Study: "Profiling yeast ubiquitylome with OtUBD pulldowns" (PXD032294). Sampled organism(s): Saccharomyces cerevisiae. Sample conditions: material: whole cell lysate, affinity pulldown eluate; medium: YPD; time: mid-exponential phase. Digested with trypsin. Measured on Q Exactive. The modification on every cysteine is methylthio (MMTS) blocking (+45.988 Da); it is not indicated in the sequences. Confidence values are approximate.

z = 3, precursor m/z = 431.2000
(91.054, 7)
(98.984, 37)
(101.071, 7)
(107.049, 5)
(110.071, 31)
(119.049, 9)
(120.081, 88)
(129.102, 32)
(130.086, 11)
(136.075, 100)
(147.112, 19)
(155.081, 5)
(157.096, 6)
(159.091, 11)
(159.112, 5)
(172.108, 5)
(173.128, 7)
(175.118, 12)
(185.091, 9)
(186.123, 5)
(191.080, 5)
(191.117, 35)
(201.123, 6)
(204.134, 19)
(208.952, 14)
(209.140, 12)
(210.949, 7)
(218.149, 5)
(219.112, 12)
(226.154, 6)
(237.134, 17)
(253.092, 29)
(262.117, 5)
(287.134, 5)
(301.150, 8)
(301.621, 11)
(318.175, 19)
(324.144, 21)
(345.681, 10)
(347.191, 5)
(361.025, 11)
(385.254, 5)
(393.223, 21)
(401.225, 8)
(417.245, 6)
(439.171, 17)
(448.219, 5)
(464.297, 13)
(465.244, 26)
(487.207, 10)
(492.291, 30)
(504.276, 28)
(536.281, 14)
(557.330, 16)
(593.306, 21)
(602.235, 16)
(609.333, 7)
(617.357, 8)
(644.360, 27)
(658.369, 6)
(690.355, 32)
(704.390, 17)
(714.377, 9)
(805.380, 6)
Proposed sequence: YWHDPGAFNGK
Reliability: confident, 99%
Alternative assignments: n/a
Modified residues: none
Theoretical neutral mass: 1290.5782 Da
Share of listed intensity explained: 60%
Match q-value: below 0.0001
Protein's organism: Saccharomyces cerevisiae
Observed mass: 1290.578 Da
Residues the ladder does not order: Y1-H3
Fragment assignments:
110.071 imm. H
120.081 imm. F
129.102 y1-H2O
130.086 y1-NH3
136.075 imm. Y
147.112 y1
155.081 internal PG
159.091 imm. W
186.123 y2-H2O
191.117 internal AF-CO
204.134 y2
219.112 internal AF
253.092 internal HD
262.117 internal FN
301.150 y3-NH3
301.621 b4++
318.175 y3
324.144 internal WH
345.681 y7++
439.171 internal WHD
448.219 y4-NH3
465.244 y4
487.207 b3
536.281 y5
593.306 y6
602.235 b4
690.355 y7
805.380 y8